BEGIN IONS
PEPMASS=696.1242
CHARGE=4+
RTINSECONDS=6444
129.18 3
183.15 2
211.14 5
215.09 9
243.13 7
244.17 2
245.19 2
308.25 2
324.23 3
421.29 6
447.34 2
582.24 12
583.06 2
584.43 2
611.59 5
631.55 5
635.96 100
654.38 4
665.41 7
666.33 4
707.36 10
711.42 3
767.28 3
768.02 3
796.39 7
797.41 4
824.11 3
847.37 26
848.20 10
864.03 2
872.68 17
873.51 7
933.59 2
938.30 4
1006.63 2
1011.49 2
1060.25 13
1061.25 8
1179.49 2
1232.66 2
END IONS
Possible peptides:
* LEPPLIPFMPLLIKDMTFTHEGNK (prob. 99%)
PTMs: none; Elemental formula: C130H205N29O34S2; Monoisotopic mass: 2780.4645 Da; Error: +1.1 ppm; Organism: Mus musculus; Neutral mass: 2780.468 Da; Stretches of unproven order: L1-E2, P3-I6, D15-M16, T17-T19, E21-K24
Fragment matches:
447.34: y4
584.43: y5
933.59: y8
1179.49: y10
654.38: y11^2+
767.28: y13^2+
824.11: y14^2+
872.68: y15^2+
582.24: y15^3+
938.30: y16^2+
1011.49: y17^2+
1060.25: y18^2+
707.36: y18^3+
847.37: y22^3+
129.18: y1-18
215.09: a2

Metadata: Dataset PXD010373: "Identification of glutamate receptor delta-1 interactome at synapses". Taxon: Mus musculus. Recorded for this sample: strain: Swiss; material: brain synaptic membrane fraction; time: postnatal day 15; extract: immunoprecipitation, on-bead tryptic digest. The protein sample was treated with trypsin for digestion. Fragmentation: HCD; instrument: Orbitrap Fusion Lumos. Fragments were measured at unit resolution, so match them within 0.5 m/z.